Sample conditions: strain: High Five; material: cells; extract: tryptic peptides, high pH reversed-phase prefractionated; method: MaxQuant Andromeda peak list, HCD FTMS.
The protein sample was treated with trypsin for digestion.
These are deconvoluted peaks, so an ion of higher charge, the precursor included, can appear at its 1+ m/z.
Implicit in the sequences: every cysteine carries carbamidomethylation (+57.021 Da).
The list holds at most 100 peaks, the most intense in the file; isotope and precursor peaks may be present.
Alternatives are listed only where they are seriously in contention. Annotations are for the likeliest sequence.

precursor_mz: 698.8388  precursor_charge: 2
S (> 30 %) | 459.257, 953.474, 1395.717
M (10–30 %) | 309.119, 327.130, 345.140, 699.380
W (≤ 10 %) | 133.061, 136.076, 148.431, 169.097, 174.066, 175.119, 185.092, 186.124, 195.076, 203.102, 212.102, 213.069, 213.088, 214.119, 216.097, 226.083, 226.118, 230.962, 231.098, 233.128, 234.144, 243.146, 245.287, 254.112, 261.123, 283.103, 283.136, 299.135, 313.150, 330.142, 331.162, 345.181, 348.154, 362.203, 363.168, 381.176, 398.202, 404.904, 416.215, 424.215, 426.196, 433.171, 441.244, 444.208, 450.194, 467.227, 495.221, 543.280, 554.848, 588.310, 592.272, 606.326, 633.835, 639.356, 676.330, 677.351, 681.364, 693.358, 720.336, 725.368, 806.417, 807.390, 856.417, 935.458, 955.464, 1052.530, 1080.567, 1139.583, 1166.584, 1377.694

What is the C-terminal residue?
Lysine, K.

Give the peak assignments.
m/z 136.076: imm Y
m/z 186.124: int NV-CO
m/z 203.102: a2
m/z 213.088: b2-H2O
m/z 214.119: int NV
m/z 216.097: int TN
m/z 226.118: int PQ
m/z 231.098: b2
m/z 233.128: int PY-CO
m/z 234.144: y2
m/z 261.123: int PY
m/z 313.150: int PQS
m/z 327.130: b3-H2O
m/z 345.140: b3
m/z 345.181: y3-NH3
m/z 348.154: int PYS
m/z 362.203: y3
m/z 416.215: a4
m/z 426.196: b4-H2O
m/z 441.244: y4-H2O
m/z 444.208: b4
m/z 459.257: y4
m/z 495.221: int PYSF
m/z 588.310: y5-H2O
m/z 592.272: int PYSFP
m/z 606.326: y5
m/z 676.330: y6-NH3
m/z 693.358: y6
m/z 720.336: int PYSFPQ
m/z 856.417: y7
m/z 935.458: y8-H2O
m/z 953.474: y8
m/z 1052.530: y9
m/z 1166.584: y10

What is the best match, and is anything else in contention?
ETNVPYSFPQSK (confidence 0.99)